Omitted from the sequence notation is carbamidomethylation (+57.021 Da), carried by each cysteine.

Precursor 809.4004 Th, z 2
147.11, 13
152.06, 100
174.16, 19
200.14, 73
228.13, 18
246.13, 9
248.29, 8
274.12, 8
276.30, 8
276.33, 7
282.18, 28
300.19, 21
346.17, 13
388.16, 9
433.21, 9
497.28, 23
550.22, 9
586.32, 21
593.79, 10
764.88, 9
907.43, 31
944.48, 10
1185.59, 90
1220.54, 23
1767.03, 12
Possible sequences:
* TPFSPGSPNFPDQVK, probability 90%
Monoisotopic mass: 1616.7835 Da
Precursor error: +1.7 ppm
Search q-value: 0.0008
From protein: WD_REPEATS_REGION domain-containing protein (sec-31, G5EFY6)
Location: 155-169
Order not shown by the fragments: T1-F3, P5-S7, P8-F10, P11-V14
Peaks accounted for:
147.11, 13 y(1)
152.06, 100 ?
174.16, 19 ?
200.14, 73 ?
228.13, 18 ?
246.13, 9 ?
248.29, 8 ?
274.12, 8 ?
276.30, 8 ?
276.33, 7 ?
282.18, 28 ?
300.19, 21 ?
346.17, 13 b(3)
388.16, 9 ?
433.21, 9 b(4)
497.28, 23 ?
550.22, 9 ?
586.32, 21 y(5)
593.79, 10 ?
764.88, 9 ?
907.43, 31 ?
944.48, 10 y(8)
1185.59, 90 y(11)
1220.54, 23 ?
1767.03, 12 ?

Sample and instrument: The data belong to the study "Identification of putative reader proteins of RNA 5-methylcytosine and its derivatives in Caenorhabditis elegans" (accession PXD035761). This one is from Caenorhabditis elegans. Conditions of this sample: material: whole worm lysate, RNA bait pulldown; time: gravid adult; medium: NGM plates with E. coli HB101. Enzymatic digestion was performed using trypsin. The mass spectrometer used for acquisition was Q Exactive. Processing: isotope clusters collapsed and converted to charge 1; other peaks left as measured.